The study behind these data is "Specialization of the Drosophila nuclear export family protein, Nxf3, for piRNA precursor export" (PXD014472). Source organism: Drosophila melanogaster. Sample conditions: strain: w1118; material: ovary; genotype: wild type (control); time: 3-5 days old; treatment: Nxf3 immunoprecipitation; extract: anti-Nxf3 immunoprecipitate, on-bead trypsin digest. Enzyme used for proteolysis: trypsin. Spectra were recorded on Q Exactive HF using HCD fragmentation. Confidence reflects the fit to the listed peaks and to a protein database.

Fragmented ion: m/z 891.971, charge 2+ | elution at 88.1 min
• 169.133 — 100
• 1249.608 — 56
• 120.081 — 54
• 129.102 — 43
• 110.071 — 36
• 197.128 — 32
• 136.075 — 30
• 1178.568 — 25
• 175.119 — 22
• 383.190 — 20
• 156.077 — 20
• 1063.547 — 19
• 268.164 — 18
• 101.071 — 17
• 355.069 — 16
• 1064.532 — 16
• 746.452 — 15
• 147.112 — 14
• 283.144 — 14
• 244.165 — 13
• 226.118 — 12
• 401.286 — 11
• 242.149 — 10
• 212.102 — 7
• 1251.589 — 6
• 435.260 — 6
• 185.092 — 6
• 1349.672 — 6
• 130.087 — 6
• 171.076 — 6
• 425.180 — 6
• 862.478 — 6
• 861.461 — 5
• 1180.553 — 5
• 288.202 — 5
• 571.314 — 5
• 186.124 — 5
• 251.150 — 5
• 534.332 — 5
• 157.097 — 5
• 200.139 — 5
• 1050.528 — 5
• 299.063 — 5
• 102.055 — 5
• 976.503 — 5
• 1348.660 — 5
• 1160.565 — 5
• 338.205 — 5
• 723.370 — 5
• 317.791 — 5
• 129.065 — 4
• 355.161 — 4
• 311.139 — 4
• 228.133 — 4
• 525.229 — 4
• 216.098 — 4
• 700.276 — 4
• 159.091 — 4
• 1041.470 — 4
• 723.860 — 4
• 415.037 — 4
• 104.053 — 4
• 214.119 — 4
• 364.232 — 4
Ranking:
1) (-17.03)-QLLPVADSDDMTILLR, probability 0.99
PTMs: cyclisation to pyroglutamate on the N-terminus
Theoretical neutral mass: 1781.9233 Da
Order not fixed by the main ion series: Q1-L3, M11-I13
Peak identities: y11+ = 1249.608, a2+ = 197.128, y10+ = 1178.568, y1+ = 175.119, int(PVAD) = 383.190, y9+ = 1063.547, int(PVA) = 268.164, immonium Q = 101.071, y6+ = 746.452, y3+ = 401.286, b4+ = 435.260, y12+ isotope = 1349.672, y2+ = 288.202, b5+ = 534.332, y8+ = 976.503, y12+ = 1348.660, y10-H2O+ = 1160.565, b3+ = 338.205, y13++ = 723.370, immonium M = 104.053